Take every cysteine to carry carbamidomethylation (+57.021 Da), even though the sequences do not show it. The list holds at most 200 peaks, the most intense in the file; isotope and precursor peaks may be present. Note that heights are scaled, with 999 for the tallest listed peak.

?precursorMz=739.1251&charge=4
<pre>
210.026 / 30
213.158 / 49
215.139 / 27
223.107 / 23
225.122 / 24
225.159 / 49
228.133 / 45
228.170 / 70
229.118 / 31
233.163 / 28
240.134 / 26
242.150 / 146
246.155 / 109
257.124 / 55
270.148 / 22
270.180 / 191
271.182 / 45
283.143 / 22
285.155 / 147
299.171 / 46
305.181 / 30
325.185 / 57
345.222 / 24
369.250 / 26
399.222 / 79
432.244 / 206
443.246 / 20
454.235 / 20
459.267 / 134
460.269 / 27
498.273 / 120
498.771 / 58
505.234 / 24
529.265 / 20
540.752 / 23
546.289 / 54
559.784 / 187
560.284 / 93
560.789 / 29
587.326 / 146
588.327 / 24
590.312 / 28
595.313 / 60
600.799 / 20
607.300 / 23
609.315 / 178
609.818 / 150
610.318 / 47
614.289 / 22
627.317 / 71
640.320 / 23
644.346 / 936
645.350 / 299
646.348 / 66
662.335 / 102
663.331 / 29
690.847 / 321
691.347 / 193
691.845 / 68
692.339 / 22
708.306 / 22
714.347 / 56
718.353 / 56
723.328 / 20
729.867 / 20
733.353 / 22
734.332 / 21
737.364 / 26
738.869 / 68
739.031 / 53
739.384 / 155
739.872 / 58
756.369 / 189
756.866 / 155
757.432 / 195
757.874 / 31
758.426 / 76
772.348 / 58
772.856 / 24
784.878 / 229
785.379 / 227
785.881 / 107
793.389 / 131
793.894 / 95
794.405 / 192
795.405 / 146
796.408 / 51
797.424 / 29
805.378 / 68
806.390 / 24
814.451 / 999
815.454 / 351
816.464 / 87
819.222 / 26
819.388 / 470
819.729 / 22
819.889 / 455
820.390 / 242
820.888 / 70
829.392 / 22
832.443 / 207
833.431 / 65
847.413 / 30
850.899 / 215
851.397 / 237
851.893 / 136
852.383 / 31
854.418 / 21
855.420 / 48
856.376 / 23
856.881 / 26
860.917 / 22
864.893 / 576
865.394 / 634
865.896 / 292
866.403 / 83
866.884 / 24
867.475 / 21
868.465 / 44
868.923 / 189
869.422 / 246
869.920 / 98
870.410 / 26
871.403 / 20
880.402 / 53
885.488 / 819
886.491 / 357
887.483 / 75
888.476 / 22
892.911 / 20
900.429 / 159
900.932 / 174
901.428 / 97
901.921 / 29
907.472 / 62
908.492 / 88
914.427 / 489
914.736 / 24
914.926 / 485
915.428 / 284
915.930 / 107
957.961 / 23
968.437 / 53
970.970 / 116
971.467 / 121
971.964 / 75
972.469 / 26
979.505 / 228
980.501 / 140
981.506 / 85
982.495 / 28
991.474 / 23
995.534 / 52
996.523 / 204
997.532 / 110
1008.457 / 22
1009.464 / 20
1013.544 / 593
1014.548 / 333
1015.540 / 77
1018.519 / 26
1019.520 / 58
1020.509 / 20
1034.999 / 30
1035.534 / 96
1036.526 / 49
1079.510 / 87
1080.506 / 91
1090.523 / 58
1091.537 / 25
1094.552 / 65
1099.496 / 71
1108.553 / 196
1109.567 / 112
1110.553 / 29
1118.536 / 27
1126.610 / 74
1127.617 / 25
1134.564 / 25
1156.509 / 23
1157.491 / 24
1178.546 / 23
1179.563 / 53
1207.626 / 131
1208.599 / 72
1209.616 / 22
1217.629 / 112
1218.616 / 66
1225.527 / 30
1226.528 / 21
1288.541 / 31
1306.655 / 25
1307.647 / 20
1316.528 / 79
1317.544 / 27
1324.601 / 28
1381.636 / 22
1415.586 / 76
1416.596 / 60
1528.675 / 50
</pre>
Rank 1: ANVKPEQVDHVYMGCVIQAGLGQNVAR
Confidence in the match: secure
Alternatives: none found
Molecular formula: C126H205N39O39S2
Calculated monoisotopic mass: 2952.4698 Da
Precursor mass error: +0.5 ppm
Intensity explained: 59%
Stretches of unproven order: A1-V3, K4-H10, A26-R27
Annotated peaks:
* 213.158 = int. VI
* 228.133 = int. QV
* 228.170 = int. VK
* 242.150 = int. IQ
* 246.155 = y(2)
* 257.124 = int. QAG
* 285.155 = b(3)
* 299.171 = int. LGQ
* 345.222 = y(3)
* 443.246 = y(9) 2+
* 459.267 = y(4)
* 460.269 = y(4) iso1
* 559.784 = b(10) 2+
* 560.284 = b(10) 2+ iso1
* 560.789 = b(10) 2+ iso2
* 587.326 = y(5)
* 588.327 = y(5) iso1
* 600.799 = b(11)-NH3 2+
* 609.315 = b(11) 2+
* 609.818 = b(11) 2+ iso1
* 610.318 = b(11) 2+ iso2
* 627.317 = y(6)-NH3
* 644.346 = y(6)
* 645.350 = y(6) iso1
* 646.348 = y(6) iso2
* 690.847 = b(12) 2+
* 691.347 = b(12) 2+ iso1
* 691.845 = b(12) 2+ iso2
* 756.369 = b(13) 2+
* 756.866 = b(13) 2+ iso1
* 757.432 = y(7)
* 784.878 = b(14) 2+
* 785.379 = b(14) 2+ iso1
* 785.881 = b(14) 2+ iso2
* 797.424 = y(8)-NH3
* 814.451 = y(8)
* 815.454 = y(8) iso1
* 816.464 = y(8) iso2
* 856.376 = b(15)-NH3 2+
* 856.881 = b(15)-NH3 2+ iso1
* 864.893 = b(15) 2+
* 865.394 = b(15) 2+ iso1
* 865.896 = b(15) 2+ iso2
* 866.403 = b(15) 2+ iso3
* 868.465 = y(9)-NH3
* 868.923 = y(16) 2+
* 869.422 = y(16) 2+ iso1
* 869.920 = y(16) 2+ iso2
* 885.488 = y(9)
* 886.491 = y(9) iso1
* 914.427 = b(16) 2+
* 914.926 = b(16) 2+ iso1
* 915.428 = b(16) 2+ iso2
* 915.930 = b(16) 2+ iso3
* 970.970 = b(17) 2+
* 971.467 = b(17) 2+ iso1
* 971.964 = b(17) 2+ iso2
* 972.469 = b(17) 2+ iso3
* 996.523 = y(10)-NH3
* 997.532 = y(10)-NH3 iso1
* 1013.544 = y(10)
* 1014.548 = y(10) iso1
* 1034.999 = b(18) 2+
* 1090.523 = b(20)-NH3 2+
* 1217.629 = b(11)

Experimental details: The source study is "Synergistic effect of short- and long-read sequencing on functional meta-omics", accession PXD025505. The sample: organism: human gut metagenome; material: feces; clinical group: healthy; extract: protein fraction from sequential DNA/RNA/protein extraction, in-gel tryptic digest. Cleavage enzyme: trypsin. Acquisition was done on Q Exactive HF.